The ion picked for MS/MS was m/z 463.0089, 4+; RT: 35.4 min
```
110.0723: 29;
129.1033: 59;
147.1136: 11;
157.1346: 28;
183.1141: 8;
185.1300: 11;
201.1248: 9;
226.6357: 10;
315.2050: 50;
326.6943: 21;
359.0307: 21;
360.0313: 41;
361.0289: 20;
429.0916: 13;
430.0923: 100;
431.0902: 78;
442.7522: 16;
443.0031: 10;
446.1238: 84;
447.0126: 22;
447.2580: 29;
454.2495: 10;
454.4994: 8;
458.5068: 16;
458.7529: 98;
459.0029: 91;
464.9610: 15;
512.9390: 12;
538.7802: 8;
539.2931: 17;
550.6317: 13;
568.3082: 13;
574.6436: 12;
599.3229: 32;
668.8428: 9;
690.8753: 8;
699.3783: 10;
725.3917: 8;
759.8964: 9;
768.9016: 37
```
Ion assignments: 458.75 = precursor-NH3++++ | 459.00 = precursor-NH3++++ M+1 | 129.10 = y1-H2O+ | 315.21 = y3+ | 768.90 = y14++ | 599.32 = b11++ | 110.07 = H immonium | 447.26 = b8-NH3++ | 157.13 = internal AL-CO | 447.01 = precursor-CH4SO++++ | 326.69 = y6++ | 539.29 = y5+ | 458.51 = precursor-H2O++++ | 568.31 = b16+++ | 550.63 = y15+++ | 512.94 = y14+++ | 185.13 = internal AL | 147.11 = y1+ | 226.64 = y4++ | 699.38 = b13++ | 668.84 = y12++ | 759.90 = y14-H2O++ | 201.12 = y2-NH3+ | 538.78 = y10++ | 690.88 = b13-NH3++ | 725.39 = y13++ | 183.11 = b2-NH3+
Sequence: KALSLM[Oxidation]LHTADISHPAK - 0.99
Mods: oxidation on M6
Matched intensity: 61%
Source protein: Dual specificity calcium/calmodulin-dependent 3',5'-cyclic nucleotide phosphodiesterase 1C (PDE1C, Q14123)
Protein positions: 366-382
Protein's organism: Homo sapiens
Measured neutral mass: 1848.006 Da

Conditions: The biological material was derived from Homo sapiens. Ions fragmented via HCD.